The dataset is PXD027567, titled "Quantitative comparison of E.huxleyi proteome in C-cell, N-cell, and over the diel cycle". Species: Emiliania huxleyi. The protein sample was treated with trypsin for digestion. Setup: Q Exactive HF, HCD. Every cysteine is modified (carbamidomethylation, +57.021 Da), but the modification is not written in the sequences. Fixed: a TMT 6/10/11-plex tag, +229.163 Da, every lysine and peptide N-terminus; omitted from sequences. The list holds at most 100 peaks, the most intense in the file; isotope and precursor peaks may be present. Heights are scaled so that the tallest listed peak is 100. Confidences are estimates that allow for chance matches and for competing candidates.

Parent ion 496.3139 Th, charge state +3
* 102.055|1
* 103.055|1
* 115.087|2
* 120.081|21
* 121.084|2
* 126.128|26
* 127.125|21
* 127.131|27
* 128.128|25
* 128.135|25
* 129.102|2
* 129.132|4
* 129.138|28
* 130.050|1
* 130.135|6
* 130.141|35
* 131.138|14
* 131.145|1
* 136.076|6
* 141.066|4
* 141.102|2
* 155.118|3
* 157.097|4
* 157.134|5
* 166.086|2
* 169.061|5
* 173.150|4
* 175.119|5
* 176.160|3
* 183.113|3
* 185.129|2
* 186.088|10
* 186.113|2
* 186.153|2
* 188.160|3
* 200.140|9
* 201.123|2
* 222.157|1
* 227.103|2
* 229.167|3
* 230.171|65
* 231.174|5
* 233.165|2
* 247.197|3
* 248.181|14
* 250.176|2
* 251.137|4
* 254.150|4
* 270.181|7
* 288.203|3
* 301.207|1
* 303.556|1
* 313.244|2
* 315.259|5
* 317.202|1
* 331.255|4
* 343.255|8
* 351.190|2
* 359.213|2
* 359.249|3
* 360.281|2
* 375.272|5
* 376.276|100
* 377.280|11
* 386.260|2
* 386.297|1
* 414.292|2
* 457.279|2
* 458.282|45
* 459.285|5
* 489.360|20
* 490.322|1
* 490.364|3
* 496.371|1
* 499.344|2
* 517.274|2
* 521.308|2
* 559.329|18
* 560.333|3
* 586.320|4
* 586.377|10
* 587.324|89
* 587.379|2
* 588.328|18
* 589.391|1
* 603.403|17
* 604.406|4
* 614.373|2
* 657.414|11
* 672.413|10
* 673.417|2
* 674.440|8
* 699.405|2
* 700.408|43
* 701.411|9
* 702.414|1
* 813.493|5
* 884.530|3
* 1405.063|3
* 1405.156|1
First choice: LDEIIANIK
Chance of being right: 99%
Close rivals: none close
Chemical formula: C62[13C]8H121N13[15N]2O19
Mass error: +1.8 ppm
Matched intensity: 81%
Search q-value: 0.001
Peak assignments:
102.055	immonium E
126.128	reporter ion
127.125	reporter ion
127.131	reporter ion
128.128	reporter ion
128.135	reporter ion
129.132	reporter ion
129.138	reporter ion
130.135	reporter ion
130.141	reporter ion
131.138	reporter ion
131.145	reporter ion
157.134	internal-IA-CO
185.129	internal-IA
186.088	internal-AN
230.171	tag ion
231.174	tag ion isotope
315.259	a(1)
343.255	b(1)
359.249	y(1)-NH3
376.276	y(1)
377.280	y(1) isotope
458.282	b(2)
459.285	b(2) isotope
489.360	y(2)
490.364	y(2) isotope
559.329	a(3)
560.333	a(3) isotope
586.377	y(3)-NH3
587.324	b(3)
587.379	y(3)-NH3 isotope
588.328	b(3) isotope
603.403	y(3)
604.406	y(3) isotope
657.414	y(4)-NH3
672.413	a(4)
673.417	a(4) isotope
674.440	y(4)
700.408	b(4)
701.411	b(4) isotope
702.414	b(4) 2nd isotope
813.493	b(5)
884.530	b(6)